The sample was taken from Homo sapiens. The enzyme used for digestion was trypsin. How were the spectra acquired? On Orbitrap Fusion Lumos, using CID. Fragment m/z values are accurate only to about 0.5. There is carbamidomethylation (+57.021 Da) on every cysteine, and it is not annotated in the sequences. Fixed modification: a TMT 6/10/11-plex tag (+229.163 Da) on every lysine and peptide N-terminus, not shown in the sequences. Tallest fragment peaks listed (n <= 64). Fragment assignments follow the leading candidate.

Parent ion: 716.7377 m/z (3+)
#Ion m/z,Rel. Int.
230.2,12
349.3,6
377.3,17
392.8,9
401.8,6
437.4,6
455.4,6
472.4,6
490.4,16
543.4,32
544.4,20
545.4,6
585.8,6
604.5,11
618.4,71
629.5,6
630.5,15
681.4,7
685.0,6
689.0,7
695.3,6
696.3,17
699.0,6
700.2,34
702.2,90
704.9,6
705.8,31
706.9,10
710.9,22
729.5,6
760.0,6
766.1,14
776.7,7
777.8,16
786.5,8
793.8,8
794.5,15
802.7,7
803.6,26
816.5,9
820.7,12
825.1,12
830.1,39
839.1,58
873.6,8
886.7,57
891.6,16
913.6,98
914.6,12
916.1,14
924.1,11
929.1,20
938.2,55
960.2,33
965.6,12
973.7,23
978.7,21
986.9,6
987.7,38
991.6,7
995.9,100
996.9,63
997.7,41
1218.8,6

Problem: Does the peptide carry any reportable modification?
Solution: No, nothing to report.

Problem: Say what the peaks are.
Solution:
y5: 543.4
y6: 630.5
y7: 729.5
y8: 816.5
y9: 913.6
y12++: 629.5
y15++: 766.1
y16++: 830.1
y17++: 886.7
b1: 377.3
b2: 490.4
b5: 820.7
b6: 891.6
b12++: 760.0
b14++: 839.1
b16++: 938.2
b17++: 987.7
y4-NH3: 455.4
b5-H2O: 802.7
b6-H2O: 873.6
b9-NH3: 1218.8
b13-H2O++: 794.5
b16-H2O++: 929.1
a1: 349.3
b3 or b9++: 618.4
b13++ or b5-NH3: 803.6
b7 or b17-H2O++: 978.7
y9 isotope: 914.6

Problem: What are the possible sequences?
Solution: FIQTTASTRPSVSAPTVR
Estimated confidence: 99%

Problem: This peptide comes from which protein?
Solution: Protein strawberry notch homolog 1 (SBNO1, A3KN83), residues 123 to 140.

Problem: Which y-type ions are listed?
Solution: y5, y6, y7, y8, y9, y12, y15, y16 and y17.

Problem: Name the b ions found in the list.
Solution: b1, b2, b5, b6, b12, b14, b16 and b17.

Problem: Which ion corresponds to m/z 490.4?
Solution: The peak at m/z 490.4 is b2: the first 2 residues (FI), charge 1+.